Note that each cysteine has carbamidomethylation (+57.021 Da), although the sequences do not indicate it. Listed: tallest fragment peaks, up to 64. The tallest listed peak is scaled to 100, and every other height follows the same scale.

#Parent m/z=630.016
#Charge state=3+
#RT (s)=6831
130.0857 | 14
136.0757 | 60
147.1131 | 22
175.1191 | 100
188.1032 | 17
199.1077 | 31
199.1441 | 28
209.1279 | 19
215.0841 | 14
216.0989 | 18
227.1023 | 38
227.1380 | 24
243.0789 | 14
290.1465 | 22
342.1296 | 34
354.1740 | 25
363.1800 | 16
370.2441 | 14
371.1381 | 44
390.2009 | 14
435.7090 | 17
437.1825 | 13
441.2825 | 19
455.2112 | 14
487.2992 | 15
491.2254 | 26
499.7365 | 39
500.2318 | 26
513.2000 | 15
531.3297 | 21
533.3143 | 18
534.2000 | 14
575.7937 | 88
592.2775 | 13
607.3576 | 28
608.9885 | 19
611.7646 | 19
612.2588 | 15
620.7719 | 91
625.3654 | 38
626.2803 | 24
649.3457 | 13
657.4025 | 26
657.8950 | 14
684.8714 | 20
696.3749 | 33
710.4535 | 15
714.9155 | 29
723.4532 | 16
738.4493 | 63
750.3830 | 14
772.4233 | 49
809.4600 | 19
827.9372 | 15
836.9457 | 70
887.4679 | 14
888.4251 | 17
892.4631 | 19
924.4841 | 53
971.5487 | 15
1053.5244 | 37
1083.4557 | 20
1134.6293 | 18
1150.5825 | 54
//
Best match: AKGLAPSLPEDLYCLIK
Estimated probability: 0.99
Could also be: nothing close
Mods: only the fixed ones
Chemical formula: C86H142N20O25S
Calculated mass: 1887.0176 Da
Intensity explained: 36%
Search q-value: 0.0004
Source protein: Small ribosomal subunit protein uS15 (NEMVEDRAFT_v1g235818, A7SQP1)
Species: Nematostella vectensis
Observed mass: 1887.026 Da
Ions assigned: y1 = 147.1131, y4 = 533.3143, y5 = 696.3749, y6 = 809.4600, y7 = 924.4841, y8 = 1053.5244, y9 = 1150.5825, y9^2+ = 575.7937, b4 = 370.2441, b5 = 441.2825, b7 = 625.3654, b8 = 738.4493, y1-NH3 = 130.0857, b7-H2O = 607.3576, a8 = 710.4535, int(PED) = 342.1296, int(LYC) = 437.1825, int(LPED) = 455.2112, Imm-Y = 136.0757

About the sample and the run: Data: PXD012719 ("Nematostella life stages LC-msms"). The analysed material came from Nematostella vectensis. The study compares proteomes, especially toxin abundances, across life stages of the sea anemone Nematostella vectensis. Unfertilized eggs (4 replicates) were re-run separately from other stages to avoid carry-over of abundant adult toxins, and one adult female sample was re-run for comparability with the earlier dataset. Enzyme: trypsin. Which instrument and fragmentation? Q Exactive and HCD.